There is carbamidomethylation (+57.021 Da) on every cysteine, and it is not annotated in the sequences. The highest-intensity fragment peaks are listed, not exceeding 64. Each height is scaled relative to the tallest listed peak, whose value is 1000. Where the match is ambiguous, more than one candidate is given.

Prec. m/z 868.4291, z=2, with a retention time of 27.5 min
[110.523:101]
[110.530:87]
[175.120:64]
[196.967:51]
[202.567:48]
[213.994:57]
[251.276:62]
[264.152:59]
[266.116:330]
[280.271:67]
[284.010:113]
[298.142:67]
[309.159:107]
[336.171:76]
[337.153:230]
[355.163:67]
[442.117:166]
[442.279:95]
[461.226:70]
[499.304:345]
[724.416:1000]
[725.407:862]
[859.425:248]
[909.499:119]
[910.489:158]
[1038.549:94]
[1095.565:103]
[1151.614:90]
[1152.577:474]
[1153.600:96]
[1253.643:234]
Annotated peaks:
175.120 y1 +R
442.279 y4 +PGL
499.304 y5 +G
724.416 y7 +PQ
910.489 y9 +GQ(deam)
1038.549 y10 +Q
1095.565 y11 +G
1152.577 y12 +G
1253.643 y13 +T
266.116 b3-NH3
336.171 b4-H2O
337.153 b4-NH3
859.425 precursor-H2O++
298.142 internal PAE
355.163 internal Q(deam)PQ
Plausible peptides: {"QGPAETGGQGQ(deam)PQGPGLR": "50%", "QGPAETGGQGQPQ(deam)GPGLR": "25%", "QGPAETGGQ(deam)GQPQGPGLR": "25%"}
Precursor neutral mass: 1734.844 Da

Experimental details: organism=Homo sapiens. Proteolysis: trypsin. The spectra were recorded with HCD fragmentation.